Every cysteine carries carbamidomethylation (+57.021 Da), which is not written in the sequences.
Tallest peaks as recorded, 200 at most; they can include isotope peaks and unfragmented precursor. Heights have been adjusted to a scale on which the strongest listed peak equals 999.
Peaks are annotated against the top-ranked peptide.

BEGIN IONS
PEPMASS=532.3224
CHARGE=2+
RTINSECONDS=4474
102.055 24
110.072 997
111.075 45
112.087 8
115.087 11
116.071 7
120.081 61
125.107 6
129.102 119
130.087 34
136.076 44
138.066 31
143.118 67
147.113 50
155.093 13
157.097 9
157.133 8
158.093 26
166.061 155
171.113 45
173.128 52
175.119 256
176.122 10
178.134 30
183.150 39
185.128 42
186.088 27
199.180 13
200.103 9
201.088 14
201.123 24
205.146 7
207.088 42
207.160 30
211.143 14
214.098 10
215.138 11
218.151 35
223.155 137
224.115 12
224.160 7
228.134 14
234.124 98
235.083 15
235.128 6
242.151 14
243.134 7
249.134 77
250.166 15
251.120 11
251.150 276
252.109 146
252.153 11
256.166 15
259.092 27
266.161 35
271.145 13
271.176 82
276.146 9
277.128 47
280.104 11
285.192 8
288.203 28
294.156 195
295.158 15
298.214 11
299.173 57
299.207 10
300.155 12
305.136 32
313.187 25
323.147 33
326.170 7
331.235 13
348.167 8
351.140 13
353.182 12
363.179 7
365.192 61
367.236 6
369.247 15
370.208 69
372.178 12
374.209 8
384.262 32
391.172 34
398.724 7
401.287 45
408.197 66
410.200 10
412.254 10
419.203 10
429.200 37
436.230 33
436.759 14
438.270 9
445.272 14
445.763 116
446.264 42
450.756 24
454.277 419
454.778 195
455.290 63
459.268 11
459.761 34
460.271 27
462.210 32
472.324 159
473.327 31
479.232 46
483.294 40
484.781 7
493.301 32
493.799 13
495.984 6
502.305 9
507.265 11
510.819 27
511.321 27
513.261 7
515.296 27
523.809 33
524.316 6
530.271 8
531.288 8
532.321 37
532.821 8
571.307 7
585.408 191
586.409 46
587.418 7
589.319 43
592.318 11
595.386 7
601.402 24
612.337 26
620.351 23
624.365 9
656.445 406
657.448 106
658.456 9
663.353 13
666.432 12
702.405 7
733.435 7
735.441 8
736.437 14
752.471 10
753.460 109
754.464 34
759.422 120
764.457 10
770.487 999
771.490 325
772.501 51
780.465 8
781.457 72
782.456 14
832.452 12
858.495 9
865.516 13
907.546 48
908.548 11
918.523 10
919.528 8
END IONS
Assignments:
- imm(H), 110.072
- imm(H) isotope, 111.075
- imm(R-17), 112.087
- a1, 129.102
- b1, 157.097
- internal-AL-28, 157.133
- y1-17, 158.093
- y1, 175.119
- y1 isotope, 176.122
- internal-AL, 185.128
- internal-NA, 186.088
- internal-HN-28, 224.115
- internal-HN, 252.109
- internal-ALA, 256.166
- a2, 266.161
- y2-17, 271.176
- b2-18, 276.146
- y2, 288.203
- b2, 294.156
- b2 isotope, 295.158
- internal-LAL, 298.214
- internal-NAL, 299.173
- internal-HNA, 323.147
- internal-ALAL, 369.247
- internal-NALA, 370.208
- y3-17, 384.262
- b3-17, 391.172
- y3, 401.287
- b3, 408.197
- internal-HNAL, 436.230
- y8-17(2+), 445.763
- y8-17(2+) isotope, 446.264
- y8(2+), 454.277
- y8(2+) isotope, 454.778
- b4-17, 462.210
- y4, 472.324
- y4 isotope, 473.327
- b4, 479.232
- parent-17(2+), 523.809
- parent(2+), 532.321
- parent(2+) isotope, 532.821
- y5, 585.408
- y5 isotope, 586.409
- b5, 592.318
- y6, 656.445
- y6 isotope, 657.448
- y6 2nd isotope, 658.456
- b6, 663.353
- y7-17, 753.460
- y7-17 isotope, 754.464
- y7, 770.487
- y7 isotope, 771.490
- y8, 907.546
- y8 isotope, 908.548
Leading candidate: [Carbamyl]-LHNALALIR
Conf.: high
Matched intensity: 67%
Bonds covered: 8 of 8
Species: Homo sapiens
Stretches of unproven order: none

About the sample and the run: This one is from Homo sapiens. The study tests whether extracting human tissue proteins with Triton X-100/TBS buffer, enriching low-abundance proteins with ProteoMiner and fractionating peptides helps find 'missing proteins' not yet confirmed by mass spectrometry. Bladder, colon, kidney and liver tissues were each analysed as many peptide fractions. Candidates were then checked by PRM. Conditions of this sample: material: liver tissue; method: LC-MS/MS, Q Exactive HF. Protein cleavage by trypsin. Spectra were acquired by HCD fragmentation.